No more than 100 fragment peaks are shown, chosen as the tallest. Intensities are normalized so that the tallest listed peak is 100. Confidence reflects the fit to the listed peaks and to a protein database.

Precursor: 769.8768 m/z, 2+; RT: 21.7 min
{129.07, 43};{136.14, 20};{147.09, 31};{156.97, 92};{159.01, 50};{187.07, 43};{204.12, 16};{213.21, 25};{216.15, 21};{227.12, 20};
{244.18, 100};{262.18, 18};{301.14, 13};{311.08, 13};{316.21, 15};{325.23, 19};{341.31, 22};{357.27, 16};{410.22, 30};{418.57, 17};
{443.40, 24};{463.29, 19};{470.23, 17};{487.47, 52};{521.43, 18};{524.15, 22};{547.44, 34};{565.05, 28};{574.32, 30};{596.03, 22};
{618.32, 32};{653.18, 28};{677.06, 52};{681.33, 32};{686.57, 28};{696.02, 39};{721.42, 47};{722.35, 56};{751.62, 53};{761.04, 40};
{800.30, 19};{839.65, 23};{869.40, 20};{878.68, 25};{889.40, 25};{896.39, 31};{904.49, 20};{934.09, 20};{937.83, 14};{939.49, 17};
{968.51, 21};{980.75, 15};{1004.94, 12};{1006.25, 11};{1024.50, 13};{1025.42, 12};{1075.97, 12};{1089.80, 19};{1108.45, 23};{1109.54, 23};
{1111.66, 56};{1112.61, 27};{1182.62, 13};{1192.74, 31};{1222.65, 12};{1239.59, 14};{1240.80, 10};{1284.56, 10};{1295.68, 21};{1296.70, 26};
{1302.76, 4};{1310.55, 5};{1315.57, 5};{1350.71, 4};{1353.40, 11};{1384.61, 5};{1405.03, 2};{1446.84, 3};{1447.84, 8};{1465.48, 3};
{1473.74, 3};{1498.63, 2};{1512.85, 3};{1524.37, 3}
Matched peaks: 129.07 y1-H2O, 147.09 y1, 159.01 a2, 187.07 b2, 227.12 y2-NH3, 244.18 y2, 357.27 y3 or b4, 410.22 b5-H2O, 677.06 y13++, 761.04 precursor-H2O++, 896.39 y8, 1024.50 y9, 1111.66 y10, 1112.61 y10 iso1, 1182.62 y11, 1239.59 y12, 1295.68 b13
Top hit: GELGASQEGSEHIPK - very high
Precursor mass error: +1.2 ppm
Matched intensity: 31%
Organism: Mus musculus
Measured neutral mass: 1537.739 Da
Order not shown by the fragments: G1-E2, E8-I13

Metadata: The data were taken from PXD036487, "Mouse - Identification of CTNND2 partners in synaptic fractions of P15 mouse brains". The sample is from Mus musculus. Sample details: strain: Swiss; material: brain synaptic membrane fraction; time: postnatal day 15. The digesting enzyme was trypsin. Tandem mass spectra were obtained on Orbitrap Fusion by means of HCD fragmentation. Fragments were measured at unit resolution, so match them within 0.5 m/z.